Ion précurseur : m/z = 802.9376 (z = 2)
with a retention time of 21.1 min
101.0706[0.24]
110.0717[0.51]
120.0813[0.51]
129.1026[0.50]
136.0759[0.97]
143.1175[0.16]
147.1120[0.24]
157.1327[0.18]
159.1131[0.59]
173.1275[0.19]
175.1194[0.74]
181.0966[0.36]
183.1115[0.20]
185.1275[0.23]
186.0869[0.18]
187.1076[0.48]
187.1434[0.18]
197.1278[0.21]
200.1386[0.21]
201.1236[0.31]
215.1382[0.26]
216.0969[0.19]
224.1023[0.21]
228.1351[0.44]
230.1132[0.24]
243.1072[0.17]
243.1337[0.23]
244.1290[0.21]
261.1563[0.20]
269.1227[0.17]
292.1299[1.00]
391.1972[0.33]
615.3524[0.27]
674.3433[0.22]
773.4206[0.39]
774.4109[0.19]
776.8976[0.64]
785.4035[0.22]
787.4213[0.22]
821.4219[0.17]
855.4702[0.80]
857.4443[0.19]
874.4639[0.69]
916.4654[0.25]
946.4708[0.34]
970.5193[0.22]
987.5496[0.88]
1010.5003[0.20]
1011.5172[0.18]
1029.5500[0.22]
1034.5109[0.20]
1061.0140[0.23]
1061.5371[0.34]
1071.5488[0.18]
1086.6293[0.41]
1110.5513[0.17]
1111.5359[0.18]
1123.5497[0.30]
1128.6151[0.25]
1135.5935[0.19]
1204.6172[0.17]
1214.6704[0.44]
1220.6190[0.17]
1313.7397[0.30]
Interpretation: YQVQVITGTPLTER
P(correct): 99%
Not ruled out: -
PTMs: none
Elemental formula: C71H117N19O23
Calculated monoisotopic mass: 1603.8570 Da
Precursor mass error: +2.3 ppm
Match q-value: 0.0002
Protein: NodB homology domain-containing protein (VC_0239, Q9KVA7)
Protein positions: 200-213
Matched peaks:
101.0706	Imm-Q
136.0759	Imm-Y
175.1194	y(1)
292.1299	b(2)
391.1972	b(3)
615.3524	y(5)
773.4206	y(7)
857.4443	y(8)-NH3
874.4639	y(8)
970.5193	y(9)-NH3
987.5496	y(9)
1086.6293	y(10)
1214.6704	y(11)
1313.7397	y(12)

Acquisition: Organism: Vibrio cholerae O1 biovar El Tor str. N16961. Experimental condition: strain: N16961; material: membrane fraction; fraction: gel band 10. Proteins were digested with trypsin. Acquired on Orbitrap Fusion Lumos.